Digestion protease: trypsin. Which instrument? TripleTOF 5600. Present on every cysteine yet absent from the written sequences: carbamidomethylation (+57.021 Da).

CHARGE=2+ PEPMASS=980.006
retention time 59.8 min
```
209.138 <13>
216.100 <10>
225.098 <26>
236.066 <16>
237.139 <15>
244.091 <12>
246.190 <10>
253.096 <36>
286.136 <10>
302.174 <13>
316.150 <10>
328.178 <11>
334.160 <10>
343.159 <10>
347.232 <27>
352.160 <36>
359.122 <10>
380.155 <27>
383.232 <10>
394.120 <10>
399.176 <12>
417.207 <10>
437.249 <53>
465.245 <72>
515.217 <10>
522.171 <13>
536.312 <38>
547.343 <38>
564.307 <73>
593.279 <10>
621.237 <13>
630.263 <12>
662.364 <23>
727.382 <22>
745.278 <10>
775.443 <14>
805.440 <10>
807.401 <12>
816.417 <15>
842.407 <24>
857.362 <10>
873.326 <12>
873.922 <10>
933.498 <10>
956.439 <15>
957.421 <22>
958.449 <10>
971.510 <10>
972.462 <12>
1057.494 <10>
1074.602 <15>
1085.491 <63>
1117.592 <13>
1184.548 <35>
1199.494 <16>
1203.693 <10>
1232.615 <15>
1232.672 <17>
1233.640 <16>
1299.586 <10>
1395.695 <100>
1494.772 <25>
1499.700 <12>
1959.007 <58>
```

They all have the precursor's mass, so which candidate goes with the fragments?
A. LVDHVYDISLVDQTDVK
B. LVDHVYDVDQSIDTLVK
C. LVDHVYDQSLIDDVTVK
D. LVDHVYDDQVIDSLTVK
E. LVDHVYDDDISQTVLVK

Choice D, LVDHVYDDQVIDSLTVK.

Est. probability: 99%
Fragment annotation: 1395.695 y_12, 564.307 b_5, 465.245 b_4, 1085.491 b_9, 1959.007 parent, 437.249 a_4, 547.343 y_5, 352.160 int. VDH, 1184.548 b_10, 347.232 y_3, 1494.772 y_13, 842.407 b_7, 662.364 y_6, 957.421 b_8, 727.382 b_6, 1232.615 y_11, 816.417 y_14++, 775.443 y_7, 1117.592 y_10, 1499.700 b_13, 244.091 int. DQ, 807.401 y_14-H2O++, 873.922 y_15++, 316.150 int. IDS, 394.120 int. YDD, 971.510 parent-NH3++, 1057.494 a_9, 343.159 int. DQV